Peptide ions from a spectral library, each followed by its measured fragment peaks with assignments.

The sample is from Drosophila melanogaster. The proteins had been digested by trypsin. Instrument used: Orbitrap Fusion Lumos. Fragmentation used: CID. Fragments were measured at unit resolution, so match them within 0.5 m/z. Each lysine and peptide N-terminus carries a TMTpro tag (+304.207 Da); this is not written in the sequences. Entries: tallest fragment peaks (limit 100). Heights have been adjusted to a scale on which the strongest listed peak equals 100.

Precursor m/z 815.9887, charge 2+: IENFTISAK
305.32 13
390.40 17 a1
418.33 37 b1
451.38 63 y1
452.47 8 y1 iso1
522.45 35 y2
547.41 29 b2
548.41 7 b2 iso1
608.50 7
609.44 100 y3
610.49 9 y3 iso1
633.51 9 a3
635.26 8
653.57 9
661.35 26 b3
662.37 7 b3 iso1
664.29 8
665.37 7
686.04 9
687.19 8
693.59 7
701.41 9
714.55 8
722.56 34 y4
723.46 7 y4 iso1
736.39 10
737.60 9
741.39 8
743.14 9
752.24 7
755.63 7
756.72 8
760.67 8
762.36 8
763.39 11
765.63 9
770.21 8
771.53 10
780.50 24 a4
781.41 8
782.99 13
784.20 20
785.10 7
786.55 8
787.70 12
788.75 7
791.70 14
794.25 11
797.49 11
798.30 72
799.40 17
800.32 10
801.30 15
802.30 8
804.00 19
804.77 11
806.83 77 precursor-H2O²⁺
807.56 53
808.48 29
809.76 10
823.58 23 y5
865.62 7
869.56 8
891.45 8 b5-H2O
897.86 13
909.53 35 b5
952.25 11
970.61 21 y6
971.45 8 y6 iso1
980.02 11
1004.66 32
1005.66 13
1022.58 50 b6
1023.57 13 b6 iso1
1049.36 7
1084.66 42 y7
1091.64 10 b7-H2O
1109.68 31 b7
1110.69 7 b7 iso1
1133.96 9
1134.67 14
1162.66 30 b8-H2O
1163.62 12
1180.75 25 b8
1195.70 7 y8-H2O
1213.67 57 y8
1214.71 12 y8 iso1
1227.65 8
1326.81 9
1398.88 12
1401.82 16
1456.92 9
1469.86 49
1470.86 74
1471.80 51
1472.87 27
1473.84 71
1474.86 61
1475.86 12
1476.88 28
Chance of being right: 99%

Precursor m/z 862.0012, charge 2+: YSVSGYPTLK
279.14 2
440.23 6 a1
450.35 2
451.33 34 y1
452.21 3 y1 iso1
458.27 2
468.33 20 b1
503.43 2
555.37 15 b2
560.34 2
564.44 12 y2
609.55 2
626.41 2 a3
636.37 9 b3-H2O
654.43 24 b3
664.34 3
665.54 5 y3
700.45 2
710.00 4
715.29 2
718.43 3
731.18 3
733.16 2
736.50 2
741.46 17 b4
742.92 2
744.46 4 y4-H2O
745.71 3
747.49 2
760.59 3
761.69 4
762.55 100 y4
763.51 13 y4 iso1
780.52 5 b5-H2O
790.23 4
798.39 18 b5
799.30 3 b5 iso1
803.69 2
807.08 3
812.21 3
813.17 4
816.23 3
818.40 3
820.02 3
822.19 18
826.39 9
828.57 3
829.62 2
830.53 5
832.25 3
834.73 4
839.78 7
841.63 3
843.55 3
844.29 29
845.44 5
846.69 7
852.37 3
853.06 26 precursor-H2O²⁺
915.48 2
924.50 2
925.57 10 y5
933.62 18
960.42 4
961.51 93 b6
962.55 14 b6 iso1
982.61 19 y6
983.54 3 y6 iso1
990.36 3
998.69 4
1042.37 2
1058.52 3 b7
1069.65 35 y7
1070.58 8 y7 iso1
1096.14 3
1141.69 4 b8-H2O
1159.62 10 b8
1168.67 6 y8
1169.70 3 y8 iso1
1214.65 2
1237.69 3 y9-H2O
1244.70 2 a9
1254.74 8 b9-H2O
1255.71 28 y9
1256.77 5 y9 iso1
1272.67 21 b9
1273.68 6 b9 iso1
1418.87 3
1490.90 3
1491.76 3
1493.84 7
1561.93 22
1562.89 35
1563.84 14
1564.90 7
1565.88 22
1566.89 32
1567.96 6
1568.90 14
1569.83 3
Chance of being right: 99%

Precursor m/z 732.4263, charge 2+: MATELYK
436.26 24 b1
451.33 49 y1
452.29 6 y1 iso1
507.33 23 b2
538.35 6
542.48 9
555.10 32
556.03 6
560.33 9
583.47 7
605.40 12
608.36 15 b3
614.45 35 y2
632.19 6
633.51 11
634.36 8
635.18 20
640.42 11
641.35 8
642.54 7
649.32 8
651.39 12
652.41 8
658.43 7
659.33 7
661.48 12
668.42 27
673.32 6
674.12 9
675.83 9
678.56 6
679.64 24
685.57 10
686.48 8
687.85 15
688.76 8
691.59 7
692.61 7
693.65 7
695.58 14
696.72 16
697.38 7
698.31 6
699.28 12
700.38 13
701.25 11
702.42 14
703.37 8
704.40 14
705.26 7
706.15 9
708.15 24
709.47 12 y3-H2O or a4
710.51 16 y3-NH3
711.38 9 y3-NH3 iso1
712.83 8
714.35 50
715.31 31
716.49 8
717.26 16
718.29 9
719.22 11
720.28 27
721.39 15
722.76 11
723.56 100 precursor-H2O²⁺
726.41 7
727.54 13 y3
737.42 19 b4
741.15 9
759.95 7
761.67 7
777.96 7
781.45 6
832.43 7 b5-H2O
850.48 31 b5
856.56 15 y4
872.60 10
906.79 11
934.81 8
957.61 30 y5
985.62 7 a6
1013.57 33 b6
1018.12 23
1019.20 9
1028.64 40 y6
1029.48 9 y6 iso1
1086.51 12
1087.53 9
1159.62 14
1234.75 17
1285.69 6
1302.92 8
1303.75 84
1304.72 9
1305.75 30
1306.79 7
1307.79 84
1308.78 8
1309.78 47
Chance of being right: 98%

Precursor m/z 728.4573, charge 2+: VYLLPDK
305.24 4
323.19 5
362.22 3
376.33 9 a1
388.37 4
404.35 32 b1
406.35 20
450.31 3
451.35 47 y1
452.47 3 y1 iso1
525.39 4
547.18 4
557.11 3
566.35 4 y2
567.39 16 b2
580.22 4
586.41 3
592.25 4
605.15 10
612.57 3
626.56 3
633.70 3
634.74 3
638.52 3
643.29 8
644.24 3
648.44 3
650.42 4
655.35 6
657.35 3
659.53 4
662.60 4
663.46 100 y3
664.27 6 y3 iso1
671.35 5
672.33 4
679.84 4
680.50 39 b3
682.47 3
683.85 9
685.15 6
692.80 37
693.48 5
695.39 8
696.42 8
697.55 5
698.47 3
700.28 5
701.33 4
702.00 3
703.15 5
704.30 8
705.31 5
706.14 8
708.02 3
708.66 4
710.38 58
711.44 21
712.32 5
713.22 10
714.31 24
715.32 22
716.15 6
716.81 13
719.55 65 precursor-H2O²⁺
740.73 4
741.41 26
742.38 25
743.34 4
765.60 5 a4
776.48 24 y4
777.40 4 y4 iso1
792.69 3
793.56 86 b4
794.37 10 b4 iso1
797.65 3
806.62 3
808.72 3
820.91 3
835.05 5
867.22 3
889.59 16 y5
909.59 5
910.54 7
1005.62 25 b6
1006.41 5
1011.68 7
1013.36 4
1052.70 44 y6
1053.79 4 y6 iso1
1126.68 3
1151.76 3
1226.82 4
1294.87 11
1295.82 21
1296.81 10
1297.91 7
1298.83 15
1299.77 12
1301.89 6
Chance of being right: 98%